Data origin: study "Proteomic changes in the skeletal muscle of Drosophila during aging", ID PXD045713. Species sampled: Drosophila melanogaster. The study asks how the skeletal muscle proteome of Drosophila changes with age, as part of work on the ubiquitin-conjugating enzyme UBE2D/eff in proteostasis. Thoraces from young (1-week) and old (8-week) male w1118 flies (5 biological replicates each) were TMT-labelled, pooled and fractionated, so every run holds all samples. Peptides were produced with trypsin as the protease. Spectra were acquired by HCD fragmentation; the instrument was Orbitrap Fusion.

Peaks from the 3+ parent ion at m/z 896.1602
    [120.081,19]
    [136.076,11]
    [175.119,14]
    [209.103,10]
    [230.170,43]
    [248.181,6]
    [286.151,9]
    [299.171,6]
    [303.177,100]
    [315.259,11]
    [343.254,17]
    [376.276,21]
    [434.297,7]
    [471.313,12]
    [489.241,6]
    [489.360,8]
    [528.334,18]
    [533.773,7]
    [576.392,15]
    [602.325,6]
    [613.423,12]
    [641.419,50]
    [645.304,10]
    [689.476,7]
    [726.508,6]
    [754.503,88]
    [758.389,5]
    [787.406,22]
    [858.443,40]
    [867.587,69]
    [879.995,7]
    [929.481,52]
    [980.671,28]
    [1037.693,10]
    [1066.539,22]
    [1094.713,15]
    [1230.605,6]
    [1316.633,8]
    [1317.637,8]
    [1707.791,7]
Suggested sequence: [TMT6plex]-IQGLLIIGGFESYHAAGQIADQR
Chance of being right: 0.99
PTMs: a TMT 6/10/11-plex tag on the N-terminus
Chemical formula: C118[13C]4H193N32[15N]O35
Calculated mass: 2685.4441 Da
Precursor error: +5.4 ppm
Bonds covered: 18 of 22
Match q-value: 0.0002
Precursor neutral mass: 2685.459 Da
Order not shown by the fragments: F10-E11, S12-Y13, G17-Q18, A20-D21
Matched peaks:
| m/z | ion |
|---|---|
| 120.081 | immonium F |
| 136.076 | immonium Y |
| 175.119 | y1 |
| 209.103 | HA internal |
| 230.170 | tag ion |
| 286.151 | y2-NH3 |
| 299.171 | QGL internal |
| 303.177 | y2 |
| 315.259 | a1 |
| 343.254 | b1 |
| 471.313 | b2 |
| 489.241 | y4 |
| 528.334 | b3 |
| 533.773 | y10++ |
| 602.325 | y5 |
| 613.423 | a4 |
| 641.419 | b4 |
| 726.508 | a5 |
| 754.503 | b5 |
| 787.406 | y7 |
| 858.443 | y8 |
| 867.587 | b6 |
| 929.481 | y9 |
| 980.671 | b7 |
| 1037.693 | b8 |
| 1066.539 | y10 |
| 1094.713 | b9 |
| 1316.633 | y12 |
| 1317.637 | y12 13C |